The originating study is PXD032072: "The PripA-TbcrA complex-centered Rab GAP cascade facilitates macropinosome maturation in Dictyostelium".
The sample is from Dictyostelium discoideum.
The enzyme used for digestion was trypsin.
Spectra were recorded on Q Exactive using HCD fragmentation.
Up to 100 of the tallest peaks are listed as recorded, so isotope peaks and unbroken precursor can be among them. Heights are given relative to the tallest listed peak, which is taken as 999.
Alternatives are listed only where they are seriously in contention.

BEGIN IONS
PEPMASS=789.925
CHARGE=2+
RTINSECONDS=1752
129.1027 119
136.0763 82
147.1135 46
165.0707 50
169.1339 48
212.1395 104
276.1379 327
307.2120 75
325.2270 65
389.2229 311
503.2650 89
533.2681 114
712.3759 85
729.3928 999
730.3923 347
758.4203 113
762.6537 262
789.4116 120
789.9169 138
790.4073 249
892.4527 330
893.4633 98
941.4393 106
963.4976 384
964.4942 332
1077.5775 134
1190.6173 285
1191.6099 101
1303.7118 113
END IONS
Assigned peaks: 147.1135 y1, 533.2681 y5, 729.3928 y7, 892.4527 y8, 963.4976 y9, 1190.6173 y11, 1303.7118 y12, 276.1379 b2, 389.2229 b3, 503.2650 b4, 129.1027 y1-H2O, 212.1395 b2-CH4SO, 325.2270 b3-CH4SO, 789.9169 precursor^2, 136.0763 immonium Y, 730.3923 y7+i, 893.4633 y8+i, 964.4942 y9+i
Best candidate: M[Oxidation]KLNIAYPVNGSQK
Certainty: 0.99
Chemical formula: C69H115N19O21S
Matched intensity: 76%
Cleavages seen: 8 of 13
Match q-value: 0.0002
Protein match: Small ribosomal subunit protein eS6 (rps6, Q54UU3)
Location: 1-14